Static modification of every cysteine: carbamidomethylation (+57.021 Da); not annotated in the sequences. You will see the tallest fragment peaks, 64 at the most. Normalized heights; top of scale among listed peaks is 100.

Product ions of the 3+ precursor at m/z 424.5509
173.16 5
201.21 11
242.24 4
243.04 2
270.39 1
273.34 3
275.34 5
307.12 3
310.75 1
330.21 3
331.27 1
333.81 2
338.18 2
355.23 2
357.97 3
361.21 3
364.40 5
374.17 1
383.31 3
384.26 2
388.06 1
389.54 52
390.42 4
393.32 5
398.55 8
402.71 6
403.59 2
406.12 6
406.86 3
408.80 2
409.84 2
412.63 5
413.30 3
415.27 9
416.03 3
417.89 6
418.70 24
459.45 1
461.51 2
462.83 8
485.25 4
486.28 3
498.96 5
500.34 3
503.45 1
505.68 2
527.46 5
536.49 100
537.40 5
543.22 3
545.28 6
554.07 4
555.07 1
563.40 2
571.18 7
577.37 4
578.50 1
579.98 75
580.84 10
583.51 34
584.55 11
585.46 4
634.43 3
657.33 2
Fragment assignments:
361.21,y3
545.28,y5
536.49,y9++
579.98,y10++
201.21,b2
330.21,b3-H2O
173.16,a2
418.70,parent-H2O+++
Candidate sequences:
- ISFLHEPSEGR | very strong
Mods: none
Theoretical neutral mass: 1270.6306 Da
Mass error: +0.2 ppm
Intensity explained: 45%
Bond coverage: 4 of 10
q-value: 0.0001

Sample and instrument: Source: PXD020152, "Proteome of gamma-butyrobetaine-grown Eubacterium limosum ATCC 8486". The biological source of the sample is Eubacterium limosum. Sample conditions: strain: ATCC 8486; genome: CP019962.1; material: cells; treatment: gamma-butyrobetaine as growth substrate; dose: 50 mM; medium: defined anaerobic low salt medium. For digestion, trypsin was used. The instrument in this experiment was Orbitrap Fusion. MS2 resolution: low (0.5 m/z tolerance).